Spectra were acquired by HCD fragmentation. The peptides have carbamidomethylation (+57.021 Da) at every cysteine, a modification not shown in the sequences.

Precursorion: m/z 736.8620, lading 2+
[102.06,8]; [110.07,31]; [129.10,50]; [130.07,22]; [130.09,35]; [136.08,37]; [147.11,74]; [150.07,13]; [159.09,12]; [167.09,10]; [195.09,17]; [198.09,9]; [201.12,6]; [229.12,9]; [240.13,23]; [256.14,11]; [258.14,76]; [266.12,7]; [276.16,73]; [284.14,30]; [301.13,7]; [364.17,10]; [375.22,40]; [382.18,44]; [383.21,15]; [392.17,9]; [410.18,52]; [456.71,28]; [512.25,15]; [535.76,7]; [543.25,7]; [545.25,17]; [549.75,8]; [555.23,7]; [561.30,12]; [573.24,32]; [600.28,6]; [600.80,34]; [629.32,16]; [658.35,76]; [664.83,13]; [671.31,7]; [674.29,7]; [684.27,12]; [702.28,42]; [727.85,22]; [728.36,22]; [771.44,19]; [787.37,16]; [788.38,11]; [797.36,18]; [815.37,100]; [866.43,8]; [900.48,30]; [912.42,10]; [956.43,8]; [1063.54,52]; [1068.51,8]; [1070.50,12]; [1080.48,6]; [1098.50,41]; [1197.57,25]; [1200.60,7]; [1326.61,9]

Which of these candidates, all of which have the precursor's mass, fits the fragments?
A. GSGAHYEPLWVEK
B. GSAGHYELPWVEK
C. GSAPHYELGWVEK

B
Number of matched b and y ions: 19 for A, 22 for B and 12 for C.

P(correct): 99%
Peak identities: 147.11 (y1) | 276.16 (y2) | 375.22 (y3) | 561.30 (y4) | 658.35 (y5) | 771.44 (y6) | 900.48 (y7) | 1063.54 (y8) | 1200.60 (y9) | 600.80 (y9++) | 629.32 (y10++) | 664.83 (y11++) | 410.18 (b5) | 573.24 (b6) | 702.28 (b7) | 815.37 (b8) | 912.42 (b9) | 456.71 (b9++) | 1098.50 (b10) | 549.75 (b10++) | 1197.57 (b11) | 1326.61 (b12) | 129.10 (y1-H2O) | 130.09 (y1-NH3) | 258.14 (y2-H2O) | 198.09 (b3-H2O) | 392.17 (b5-H2O) | 555.23 (b6-H2O) | 684.27 (b7-H2O) | 797.36 (b8-H2O) | 1080.48 (b10-H2O) | 382.18 (a5) | 545.25 (a6) | 674.29 (a7) | 787.37 (a8) | 1070.50 (a10) | 727.85 (p-H2O++) | 167.09 (internal GH-CO) | 195.09 (internal GH) | 201.12 (internal VE-CO) | 229.12 (internal VE) | 256.14 (internal PW-CO) | 266.12 (internal AGH) | 284.14 (internal PW) | 301.13 (internal HY) | 383.21 (internal PWV) | 512.25 (internal PWVE) | 543.25 (internal HYEL) | 102.06 (imm. E) | 110.07 (imm. H) | 136.08 (imm. Y) | 159.09 (imm. W) | 728.36 (p-H2O++ 13C)